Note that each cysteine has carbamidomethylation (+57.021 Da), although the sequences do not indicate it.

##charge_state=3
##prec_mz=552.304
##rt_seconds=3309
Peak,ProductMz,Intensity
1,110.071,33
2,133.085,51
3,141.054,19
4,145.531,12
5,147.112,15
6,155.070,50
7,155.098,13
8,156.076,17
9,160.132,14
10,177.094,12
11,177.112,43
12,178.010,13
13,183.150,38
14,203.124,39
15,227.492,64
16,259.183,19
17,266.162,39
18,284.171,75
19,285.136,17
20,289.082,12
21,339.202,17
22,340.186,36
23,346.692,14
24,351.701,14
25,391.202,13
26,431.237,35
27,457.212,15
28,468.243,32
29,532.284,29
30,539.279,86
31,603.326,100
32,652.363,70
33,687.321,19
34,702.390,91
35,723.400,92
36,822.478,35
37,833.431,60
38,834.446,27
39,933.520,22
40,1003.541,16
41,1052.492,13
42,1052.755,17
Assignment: PLEQALAVMVATFHK
Conf.: very high, 99%
Runners-up: none
PTMs: none | Monoisotopic mass: 1653.8912 Da | Intensity explained: 63% | Protein's organism: Bos taurus | Termini: one end was not made by the enzyme
Interpreted peaks: 110.071 H immonium; 147.112 y1; 183.150 a2; 266.162 y2-H2O; 284.171 y2; 285.136 int FH; 340.186 b3; 351.701 y6^2; 431.237 y3; 468.243 b4; 532.284 y4; 539.279 b5; 603.326 y5; 652.363 b6; 702.390 y6; 723.400 b7; 822.478 b8; 833.431 y7; 1003.541 y9

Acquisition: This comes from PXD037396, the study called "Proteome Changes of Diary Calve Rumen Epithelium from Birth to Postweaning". Species: Bos taurus. The sample: strain: Holstein; material: rumen epithelium. Proteins were digested with trypsin. Instrument = Q Exactive HF; fragmentation = HCD.